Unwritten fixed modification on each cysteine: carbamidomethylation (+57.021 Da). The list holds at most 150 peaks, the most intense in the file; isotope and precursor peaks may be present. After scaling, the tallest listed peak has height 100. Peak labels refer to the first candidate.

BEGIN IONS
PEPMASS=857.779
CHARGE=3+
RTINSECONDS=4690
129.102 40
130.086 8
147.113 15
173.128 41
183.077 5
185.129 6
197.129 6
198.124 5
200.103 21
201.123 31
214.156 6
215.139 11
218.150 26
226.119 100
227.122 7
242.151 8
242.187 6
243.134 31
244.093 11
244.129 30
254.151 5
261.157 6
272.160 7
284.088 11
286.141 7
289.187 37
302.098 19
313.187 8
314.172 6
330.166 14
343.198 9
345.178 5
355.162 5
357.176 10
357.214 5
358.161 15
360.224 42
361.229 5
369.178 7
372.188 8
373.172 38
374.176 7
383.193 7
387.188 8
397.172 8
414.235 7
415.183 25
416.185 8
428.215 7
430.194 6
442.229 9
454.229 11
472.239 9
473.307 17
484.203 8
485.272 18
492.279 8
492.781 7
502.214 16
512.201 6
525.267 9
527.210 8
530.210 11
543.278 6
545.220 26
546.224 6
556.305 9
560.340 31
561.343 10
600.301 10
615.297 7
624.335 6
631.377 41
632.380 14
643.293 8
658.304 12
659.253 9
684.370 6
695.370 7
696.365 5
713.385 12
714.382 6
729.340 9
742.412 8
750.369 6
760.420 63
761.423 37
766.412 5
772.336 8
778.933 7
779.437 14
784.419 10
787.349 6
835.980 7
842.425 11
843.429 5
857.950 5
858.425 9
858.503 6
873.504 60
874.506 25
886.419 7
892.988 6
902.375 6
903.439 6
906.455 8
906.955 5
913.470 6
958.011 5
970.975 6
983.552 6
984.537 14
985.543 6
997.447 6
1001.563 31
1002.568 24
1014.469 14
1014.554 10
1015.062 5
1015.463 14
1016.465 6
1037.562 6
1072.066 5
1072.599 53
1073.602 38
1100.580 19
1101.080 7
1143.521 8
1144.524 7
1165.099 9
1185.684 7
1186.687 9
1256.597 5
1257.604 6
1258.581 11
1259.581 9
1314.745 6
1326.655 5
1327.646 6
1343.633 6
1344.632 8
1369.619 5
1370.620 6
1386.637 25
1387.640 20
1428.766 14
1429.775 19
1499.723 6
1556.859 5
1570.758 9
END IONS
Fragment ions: y1-H2O at 129.102, y1-NH3 at 130.086, y1 at 147.113, internal IA at 185.129, internal AQ at 200.103, y2-NH3 at 201.123, internal QI-CO at 214.156, internal LE-CO at 215.139, y2 at 218.150, b2-H2O at 226.119, b2-H2O M+1 at 227.122, internal QI at 242.151, internal LK at 242.187, internal LE at 243.134, internal DQ at 244.093, b2 at 244.129, y3-NH3 at 272.160, internal EGD-H2O at 284.088, internal GDL at 286.141, y3 at 289.187, internal EGD at 302.098, internal QIA at 313.187, internal LEA at 314.172, y4-NH3 at 343.198, a3 at 345.178, b3-H2O at 355.162, internal DQI at 357.176, internal DLK at 357.214, internal DLE at 358.161, y4 at 360.224, y4 M+1 at 361.229, internal KDQ at 372.188, b3 at 373.172, b3 M+1 at 374.176, internal LEGD at 415.183, internal LEGD M+1 at 416.185, internal DQIA at 428.215, b4 at 430.194, internal AQLE at 442.229, internal DLKD at 472.239, y5 at 473.307, internal LKDQ at 485.272, y10-H2O^2+ at 492.279, y10-H2O^2+ M+1 at 492.781, b5-H2O at 527.210, b5 at 545.220, b5 M+1 at 546.224, y6 at 560.340, y6 M+1 at 561.343, y7 at 631.377, y7 M+1 at 632.380, b6 at 658.304, y8-H2O at 742.412, b13^2+ at 750.369, y8 at 760.420, y8 M+1 at 761.423, y15^2+ at 778.933, b7 at 787.349, y9 at 873.504, y9 M+1 at 874.506, y17^2+ at 892.988, b8 at 902.375, b16^2+ at 906.455, b16^2+ M+1 at 906.955, b17^2+ at 970.975, y10-H2O at 983.552, y10-NH3 at 984.537, y10-NH3 M+1 at 985.543, b9-H2O at 997.447, y10 at 1001.563, y10 M+1 at 1002.568, y11 at 1072.599, y11 M+1 at 1073.602, y12 at 1185.684, y12 M+1 at 1186.687, b11 at 1258.581, b11 M+1 at 1259.581, b12-NH3 at 1369.619, b12-NH3 M+1 at 1370.620, b12 at 1386.637, b12 M+1 at 1387.640, y14 at 1428.766, y14 M+1 at 1429.775, b13 at 1499.723, y15 at 1556.859, b14 at 1570.758
Ranking:
1. (carb)-SLEGDLEDLKDQIAQLEASLAAAK [99%]
Modified residues: carbamylation on the N-terminus; Chemical formula: C109H183N29O42; Calculated mass: 2570.3075 Da; Share of listed intensity explained: 73%; From protein: Lamin-B1 (LMNB1, P20700); Observed mass: 2570.315 Da

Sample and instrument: The sample under study is from Homo sapiens. The sample: clinical group: histologically normal; time: adult; material: natural killer cells; extract: basic reversed-phase peptide fractionation; method: basic reversed-phase fractionation, LTQ Orbitrap Elite; fraction: 19. Protein digestion was performed with trypsin. The fragments were produced by HCD.